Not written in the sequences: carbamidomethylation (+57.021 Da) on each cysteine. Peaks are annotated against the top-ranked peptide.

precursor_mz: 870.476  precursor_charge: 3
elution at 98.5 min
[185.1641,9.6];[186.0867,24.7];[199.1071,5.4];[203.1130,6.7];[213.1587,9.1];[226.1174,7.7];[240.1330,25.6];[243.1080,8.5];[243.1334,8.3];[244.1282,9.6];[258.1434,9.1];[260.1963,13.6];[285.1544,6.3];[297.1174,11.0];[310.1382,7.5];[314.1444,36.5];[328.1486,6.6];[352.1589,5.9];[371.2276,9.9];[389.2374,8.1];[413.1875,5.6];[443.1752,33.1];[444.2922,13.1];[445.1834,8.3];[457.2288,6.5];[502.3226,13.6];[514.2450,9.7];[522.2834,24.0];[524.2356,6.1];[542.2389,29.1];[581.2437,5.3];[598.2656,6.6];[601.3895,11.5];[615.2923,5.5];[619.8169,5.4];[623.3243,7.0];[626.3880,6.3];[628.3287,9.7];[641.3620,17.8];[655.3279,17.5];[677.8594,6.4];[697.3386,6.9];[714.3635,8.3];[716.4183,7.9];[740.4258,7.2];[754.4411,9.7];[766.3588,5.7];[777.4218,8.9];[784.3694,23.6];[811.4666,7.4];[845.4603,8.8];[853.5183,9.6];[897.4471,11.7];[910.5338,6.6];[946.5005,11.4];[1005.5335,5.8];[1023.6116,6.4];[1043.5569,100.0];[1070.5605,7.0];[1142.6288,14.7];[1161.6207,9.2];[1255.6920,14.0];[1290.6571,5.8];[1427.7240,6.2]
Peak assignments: {"LV-CO internal": 185.1641, "b2+": 186.0867, "PT internal": 199.1071, "LV internal": 213.1587, "NQ internal": 243.1080, "IE internal": 243.1334, "DK internal": 244.1282, "y2+": 260.1963, "GQV internal": 285.1544, "b3-NH3+": 297.1174, "PTE-H2O internal": 310.1382, "b3+": 314.1444, "PTE internal": 328.1486, "y3-H2O+": 371.2276, "y3+": 389.2374, "PTED internal": 443.1752, "b4+": 445.1834, "EDVI internal": 457.2288, "y4+": 502.3226, "y9++": 522.2834, "b6-NH3+": 598.2656, "y5+": 601.3895, "b6+": 615.2923, "b12-NH3++": 619.8169, "b12++": 628.3287, "PTEDVI internal": 655.3279, "b13++": 677.8594, "b7-NH3+": 697.3386, "b7+": 714.3635, "y6+": 716.4183, "y7+": 845.4603, "y8+": 946.5005, "y9+": 1043.5569, "b10+": 1070.5605, "y10+": 1142.6288, "y11+": 1255.6920}
Rank 1: ANQMGLVDKLGQVLVPTEDVIEIK (almost certain)
Modifications: none
Formula: C115H197N29O37S
Calculated mass: 2608.4146 Da
Protein: Transcription termination/antitermination protein NusG (nusG, A0A0K2G9J3)
Position in protein: 26-49
Protein's organism: Nitrospira moscoviensis
Neutral mass: 2608.406 Da
Looks chimeric with: GTVIFADGSTYAHEGVLDFADVGLR, charge 3, m/z 870.76; its peaks: b3+ 258.1434, y4+ 444.2922, y7+ 777.4218, y9+ 1005.5335, y11+ 1161.6207, y12+ 1290.6571, y13+ 1427.7240

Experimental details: Derived from Nitrospira moscoviensis. Protein cleavage by trypsin. Instrument for these spectra: Q Exactive.